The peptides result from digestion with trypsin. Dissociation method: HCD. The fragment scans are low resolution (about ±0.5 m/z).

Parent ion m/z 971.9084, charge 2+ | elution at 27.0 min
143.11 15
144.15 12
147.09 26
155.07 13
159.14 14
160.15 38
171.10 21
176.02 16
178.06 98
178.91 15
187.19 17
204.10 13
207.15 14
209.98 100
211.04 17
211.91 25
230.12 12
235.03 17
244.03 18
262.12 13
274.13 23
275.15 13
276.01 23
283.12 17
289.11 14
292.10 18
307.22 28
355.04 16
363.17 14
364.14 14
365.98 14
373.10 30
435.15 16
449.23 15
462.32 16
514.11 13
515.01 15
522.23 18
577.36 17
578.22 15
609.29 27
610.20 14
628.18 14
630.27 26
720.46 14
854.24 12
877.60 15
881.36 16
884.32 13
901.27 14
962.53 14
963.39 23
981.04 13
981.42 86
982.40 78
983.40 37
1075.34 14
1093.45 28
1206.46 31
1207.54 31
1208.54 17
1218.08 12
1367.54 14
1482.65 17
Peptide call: KYAVDC[+57.0215]PQPC[+57.0215]DSSQC[+57.0215]K (99%)
Monoisotopic mass: 1941.8019 Da
Neutral mass: 1941.802 Da
Cleavage: one end was not made by the enzyme
Order taken from the database: K1-Y2, P7-Q8, C10-D11
Annotated peaks:
147.09 → y1
274.13 → b2-H2O
289.11 → y2-H2O
292.10 → b2
307.22 → y2
363.17 → b3
435.15 → y3
462.32 → b4
522.23 → y4
577.36 → b5
609.29 → y5
610.20 → y5 iso1
884.32 → y7
962.53 → b8
981.42 → y8
1206.46 → y10